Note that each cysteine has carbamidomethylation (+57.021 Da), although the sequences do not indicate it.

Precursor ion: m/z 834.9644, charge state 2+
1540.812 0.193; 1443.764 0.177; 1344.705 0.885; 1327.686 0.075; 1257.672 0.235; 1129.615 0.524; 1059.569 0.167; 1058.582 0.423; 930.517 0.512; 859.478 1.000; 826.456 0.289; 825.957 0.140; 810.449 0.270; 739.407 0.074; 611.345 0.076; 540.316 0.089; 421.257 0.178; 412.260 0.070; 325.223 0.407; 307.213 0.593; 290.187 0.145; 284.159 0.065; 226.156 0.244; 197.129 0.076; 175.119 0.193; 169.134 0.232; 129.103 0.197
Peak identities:
* 169.134 = internal-PV-CO
* 175.119 = y1+
* 197.129 = internal-PV
* 226.156 = b2+
* 284.159 = internal-PVS
* 307.213 = b3-H2O+
* 325.223 = b3+
* 412.260 = b4+
* 421.257 = y3+
* 540.316 = b5+
* 611.345 = b6+
* 739.407 = b7+
* 810.449 = b8+
* 825.957 = precursor-H2O++
* 826.456 = precursor-NH3++
* 859.478 = y7+
* 930.517 = y8+
* 1058.582 = y9+
* 1129.615 = y10+
* 1257.672 = y11+
* 1327.686 = y12-NH3+
* 1344.705 = y12+
* 1443.764 = y13+
* 1540.812 = y14+
Top candidate: KPVSQAQAPQNVFVR
Conf.: 0.99
Alternative assignments: none close
Share of listed intensity explained: 93%
Bond coverage: 10 of 14
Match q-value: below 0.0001
Observed mass: 1667.914 Da
Order taken from the database: P9-V12, F13-V14

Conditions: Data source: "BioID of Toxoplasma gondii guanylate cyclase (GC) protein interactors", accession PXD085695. The sample material stems from Toxoplasma gondii RH. Experimental condition: strain: RH; material: tachyzoites (purified from human foreskin fibroblasts); treatment: biotin 160 µM; time: 18 h; medium: D10 medium on human foreskin fibroblasts; extract: streptavidin pull-down of biotinylated proteins, on-bead trypsin digest. The proteins underwent trypsin digestion. Spectrometer: Q Exactive.